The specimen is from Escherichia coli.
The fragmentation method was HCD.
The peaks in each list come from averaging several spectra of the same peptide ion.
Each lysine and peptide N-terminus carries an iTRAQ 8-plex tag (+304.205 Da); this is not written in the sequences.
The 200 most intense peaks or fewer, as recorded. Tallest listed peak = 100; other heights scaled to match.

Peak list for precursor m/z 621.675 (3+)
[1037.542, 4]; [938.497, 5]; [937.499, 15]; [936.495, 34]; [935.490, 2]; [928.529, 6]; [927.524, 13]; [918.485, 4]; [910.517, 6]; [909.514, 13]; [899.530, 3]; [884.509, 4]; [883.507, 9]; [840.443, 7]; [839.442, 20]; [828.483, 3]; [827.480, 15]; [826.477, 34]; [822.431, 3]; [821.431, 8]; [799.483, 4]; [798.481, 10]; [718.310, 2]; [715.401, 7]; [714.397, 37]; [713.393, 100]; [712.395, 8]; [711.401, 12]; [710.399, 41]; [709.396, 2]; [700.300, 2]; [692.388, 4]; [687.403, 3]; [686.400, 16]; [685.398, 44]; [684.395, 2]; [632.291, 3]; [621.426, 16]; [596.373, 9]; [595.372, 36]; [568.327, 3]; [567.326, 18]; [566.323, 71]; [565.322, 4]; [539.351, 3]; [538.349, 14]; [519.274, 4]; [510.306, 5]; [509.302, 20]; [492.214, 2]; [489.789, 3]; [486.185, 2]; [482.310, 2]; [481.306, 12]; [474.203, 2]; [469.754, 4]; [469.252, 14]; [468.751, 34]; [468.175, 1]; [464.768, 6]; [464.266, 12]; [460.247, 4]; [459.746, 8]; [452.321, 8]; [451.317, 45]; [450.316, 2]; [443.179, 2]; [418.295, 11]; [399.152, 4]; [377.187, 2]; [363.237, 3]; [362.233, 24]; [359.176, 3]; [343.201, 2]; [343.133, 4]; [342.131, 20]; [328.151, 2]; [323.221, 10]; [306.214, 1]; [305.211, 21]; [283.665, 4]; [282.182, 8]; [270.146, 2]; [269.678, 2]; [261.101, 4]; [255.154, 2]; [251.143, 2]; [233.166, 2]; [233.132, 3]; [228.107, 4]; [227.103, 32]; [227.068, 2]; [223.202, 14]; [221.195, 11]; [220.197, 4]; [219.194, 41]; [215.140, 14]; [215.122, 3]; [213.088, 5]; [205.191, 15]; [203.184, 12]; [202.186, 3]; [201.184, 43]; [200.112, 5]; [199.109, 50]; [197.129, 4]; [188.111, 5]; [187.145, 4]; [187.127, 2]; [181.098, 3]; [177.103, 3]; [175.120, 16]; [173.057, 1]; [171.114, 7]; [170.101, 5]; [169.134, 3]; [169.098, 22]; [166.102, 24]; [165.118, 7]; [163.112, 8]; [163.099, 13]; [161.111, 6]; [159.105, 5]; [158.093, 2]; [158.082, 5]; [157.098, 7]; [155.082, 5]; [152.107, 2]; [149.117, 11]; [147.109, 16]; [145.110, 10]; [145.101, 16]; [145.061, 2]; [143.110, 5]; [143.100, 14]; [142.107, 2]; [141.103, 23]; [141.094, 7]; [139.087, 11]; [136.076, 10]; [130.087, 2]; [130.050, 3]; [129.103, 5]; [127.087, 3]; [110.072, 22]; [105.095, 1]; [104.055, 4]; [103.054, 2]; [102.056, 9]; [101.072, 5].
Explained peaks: 451.317 -> y1 +K, 538.349 -> y2 +S, 269.678 -> y2²⁺, 595.372 -> y3 +G, 710.399 -> y4 +D, 839.442 -> y5 +E, 936.495 -> y6 +P, 468.751 -> y6²⁺, 1037.542 -> y7 +T, 519.274 -> y7²⁺, 362.233 -> b1 +G, 509.302 -> b2 +F, 566.323 -> b3 +G, 713.393 -> b4 +F, 826.477 -> b5 +I, 927.524 -> b6 +T, 692.388 -> y4-H2O, 821.431 -> y5-H2O, 918.485 -> y6-H2O, 459.746 -> y6-H2O²⁺, 909.514 -> b6-H2O, 481.306 -> a2, 685.398 -> a4, 798.481 -> a5, 899.530 -> a6, 145.061 -> int(GS), 171.114 -> int(TP-CO), 173.057 -> int(DG), 181.098 -> int(TP-H2O), 187.145 -> int(IT-CO), 197.129 -> int(IT-H2O), 199.109 -> int(TP), 215.140 -> int(IT), 227.103 -> int(PE), 328.151 -> int(TPE), 342.131 -> int(PED), 399.152 -> int(PEDG), 443.179 -> int(TPED), 486.185 -> int(PEDGS), 102.056 -> immonium E, 305.211 -> whole tag, 200.112 -> int(TP) isotope, 228.107 -> int(PE) isotope, 306.214 -> whole tag isotope, 343.133 -> int(PED) isotope, 363.237 -> b1 isotope, 452.321 -> y1 isotope, 460.247 -> y6-H2O²⁺ isotope, 469.252 -> y6²⁺ isotope, 469.754 -> y6²⁺ 2nd isotope, 482.310 -> a2 isotope, 510.306 -> b2 isotope, 539.351 -> y2 isotope, 567.326 -> b3 isotope, 568.327 -> b3 2nd isotope, 596.373 -> y3 isotope, 686.400 -> a4 isotope, 687.403 -> a4 2nd isotope, 711.401 -> y4 isotope, 712.395 -> y4 2nd isotope, 714.397 -> b4 isotope, 715.401 -> b4 2nd isotope, 799.483 -> a5 isotope, 822.431 -> y5-H2O isotope, 827.480 -> b5 isotope, 828.483 -> b5 2nd isotope, 840.443 -> y5 isotope, 910.517 -> b6-H2O isotope, 928.529 -> b6 isotope, 937.499 -> y6 isotope, 938.497 -> y6 2nd isotope
Possible sequences:
1) GFGFITPEDGSK 99%
From protein: Cold shock-like protein CspE (cspE, P0A972)
Protein positions: 16-27
Species: Escherichia coli